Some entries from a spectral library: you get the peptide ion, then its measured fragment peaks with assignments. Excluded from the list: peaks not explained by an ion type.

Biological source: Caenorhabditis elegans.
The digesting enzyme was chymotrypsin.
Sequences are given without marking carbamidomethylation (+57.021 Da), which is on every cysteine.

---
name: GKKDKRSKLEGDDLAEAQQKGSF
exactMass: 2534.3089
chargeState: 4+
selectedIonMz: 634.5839
mz: [1457.776,1570.859,1641.896,1770.938,1542.862,438.236,1439.765,166.087,676.344,566.295,429.247,1342.746,894.434,1841.974,694.355,1623.886,1552.849,549.270,1170.698,1613.900,876.423,186.124,200.103,1752.928,1970.035,2098.094,253.119,257.161,1041.656,328.162,965.470,928.572,411.237,547.971,1324.735,1742.944,257.125,2283.212,288.084]
i: [999,773,762,470,295,285,216,194,179,175,163,155,145,145,144,141,129,121,110,102,86,86,80,75,73,66,65,63,62,58,54,50,47,44,42,41,41,36,35]
annotation: ["b13","b14","b15","b16","a14","y4","b13-H2O","y1","y6-H2O","y5","b4","b12","y8","b17","y6","b15-H2O","b14-H2O","y5-NH3","b10","a15","y8-H2O","b2","int(AQ)","b16-H2O","b18","b19","y2","int(QK)","b9","int(AQQ)","y9","b8","b4-H2O","b15+++","b12-H2O","a16","int(QQ)","b21","int(GDD)"]
Confidence in the match: 99%

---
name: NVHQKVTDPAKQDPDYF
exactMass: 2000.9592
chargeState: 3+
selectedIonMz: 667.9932
mz: [922.475,186.124,540.279,166.086,351.178,213.087,266.125,479.237,333.167,1461.739,1090.564,688.391,1080.500,607.333,297.193,1673.825,706.401,372.188,328.114,376.152,169.097,807.446,214.119,394.220,1218.659,678.406,541.230,185.092,912.410,443.226,200.140]
i: [999,918,894,852,669,533,510,494,455,405,326,316,303,280,275,261,251,228,195,194,191,182,175,172,155,147,123,121,110,98,97]
annotation: ["b8","a2","int(PAKQD)","y1","b3","int(DP)","int(HQ)","b4","b3-H2O","b13","b10","b6-H2O","y9","b5","int(PAK)","b15","b6","int(KQD)","int(DPD)","int(PDY)","int(PA)","b7","b2","int(HQK)","b11","a6","y4","int(DP-CO)","y7","int(AKQD)","int(AK)"]
Confidence in the match: 99%

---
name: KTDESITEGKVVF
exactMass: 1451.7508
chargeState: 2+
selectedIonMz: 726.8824
mz: [186.124,1188.612,1170.602,961.450,1089.543,904.429,674.336,171.149,265.155,775.384,166.086,656.327,886.415,1287.679,943.440,416.215,646.341,199.144,757.373,345.177,543.242,217.083,561.252,315.167,201.124,1071.523,384.262,474.220,297.156,433.158,876.430,288.119,779.433,212.139,245.077]
i: [999,986,893,742,718,641,460,384,372,318,264,251,246,242,226,224,215,212,181,168,157,152,148,148,146,141,140,136,132,107,106,103,99,95,94]
annotation: ["int(GK)","b11","b11-H2O","b9","b10","b8","b6","int(VV-CO)","y2","b7","y1","b6-H2O","b8-H2O","b12","b9-H2O","int(TEGK)","a6","int(VV)","b7-H2O","b3","b5-H2O","int(TD)","b5","int(EGK)","int(SI)","b10-H2O","int(GKVV)","b4","int(EGK-H2O)","int(TDES)","a8","int(TEG)","y7","b2-H2O","int(DE)"]
Confidence in the match: 99%

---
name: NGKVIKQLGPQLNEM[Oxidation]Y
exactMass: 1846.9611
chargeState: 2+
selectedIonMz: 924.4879
mz: [399.236,283.140,512.320,329.117,259.075,300.167,265.119,750.464,381.225,396.225,768.476,226.119,282.157,938.580,881.558,391.129,864.536,186.124,640.420,182.081,228.134,484.326,226.082,277.086,339.203,311.106,244.093,357.177,371.240,1163.693,508.204,921.561,453.248,427.267]
i: [999,599,461,448,372,336,285,246,209,206,198,193,193,188,177,173,157,135,127,127,114,112,107,106,104,103,98,93,92,91,89,89,88,82]
annotation: ["b4","b3-NH3","b5","y2","int(EM[Oxidation]-H2O)","b3","y2-CH4SO","b7-H2O","b4-H2O","int(QLGP)","b7","int(PQ)","b3-H2O","b9","b8","int(NEM[Oxidation])","b8-NH3","int(GK)","b6","y1","int(LN)","a5","int(NE-H2O)","int(EM[Oxidation])","int(PQL)","y2-H2O","int(NE)","int(LNE)","a4","b11","y4-CH4SO","b9-NH3","int(PQLN)","int(KQLG)"]
Confidence in the match: 99%

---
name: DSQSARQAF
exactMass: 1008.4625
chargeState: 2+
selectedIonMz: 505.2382
mz: [679.353,120.081,166.086,592.321,175.072,790.386,807.412,789.402,101.071,816.397,185.056,773.357,521.284,313.115,645.297,443.237,662.327,315.178,745.360,844.392,237.124,575.294,661.343]
i: [999,433,340,320,317,235,226,222,196,146,140,130,130,125,119,104,81,78,75,74,64,41,38]
annotation: ["y6","imm F","y1","y5","a2","y7-NH3","y7","y7-H2O","imm Q","a8","b2-H2O","b7","y4","b3-H2O","b6","int(QSAR)","y6-NH3","int(SAR)","a7","b8","y2","y5-NH3","y6-H2O"]
Confidence in the match: 99%